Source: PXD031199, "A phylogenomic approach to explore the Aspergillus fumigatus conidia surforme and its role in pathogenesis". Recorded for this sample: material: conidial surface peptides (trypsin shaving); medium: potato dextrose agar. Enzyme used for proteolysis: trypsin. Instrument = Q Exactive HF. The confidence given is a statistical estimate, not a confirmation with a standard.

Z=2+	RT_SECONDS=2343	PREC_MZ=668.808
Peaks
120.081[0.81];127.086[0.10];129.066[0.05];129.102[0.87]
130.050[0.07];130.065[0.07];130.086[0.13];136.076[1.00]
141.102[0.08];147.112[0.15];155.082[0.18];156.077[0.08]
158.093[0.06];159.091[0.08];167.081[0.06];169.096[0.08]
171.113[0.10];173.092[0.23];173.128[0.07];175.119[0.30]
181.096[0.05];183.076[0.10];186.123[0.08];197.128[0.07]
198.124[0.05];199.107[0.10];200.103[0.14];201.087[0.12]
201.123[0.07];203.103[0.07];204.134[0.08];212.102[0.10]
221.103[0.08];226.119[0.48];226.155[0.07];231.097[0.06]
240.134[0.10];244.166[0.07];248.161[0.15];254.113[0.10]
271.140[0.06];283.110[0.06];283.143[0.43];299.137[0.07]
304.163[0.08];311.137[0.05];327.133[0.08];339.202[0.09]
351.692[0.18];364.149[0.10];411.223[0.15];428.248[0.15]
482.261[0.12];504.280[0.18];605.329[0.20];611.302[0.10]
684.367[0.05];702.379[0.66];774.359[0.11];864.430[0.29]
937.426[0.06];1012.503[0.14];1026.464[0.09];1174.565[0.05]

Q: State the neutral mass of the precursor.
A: 1335.601 Da, calculated as (m/z − 1.00728) × 2.

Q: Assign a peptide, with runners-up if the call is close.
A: {"EAAQYYEAYTK": 0.99}

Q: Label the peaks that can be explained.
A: y_1-H2O 129.102, y_1-NH3 130.086, imm. Y 136.076, y_1 147.112, a_2 173.092, b_2-H2O 183.076, b_2 201.087, y_2 248.161, b_3-H2O 254.113, int(AAQ) 271.140, int(YEA) 364.149, y_3 411.223, y_4 482.261, y_5 611.302, y_6 774.359, y_7 937.426

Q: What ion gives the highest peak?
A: Identity of m/z 136.076: imm. Y - the immonium ion of tyrosine.

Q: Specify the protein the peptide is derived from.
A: Uncharacterized protein (ALT_2405, A0AAN4PE96, Aspergillus lentulus), residues 85 to 95; the same sequence is also encoded elsewhere (other genes: 2).

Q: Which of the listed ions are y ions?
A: y1, y2, y3, y4, y5, y6 and y7.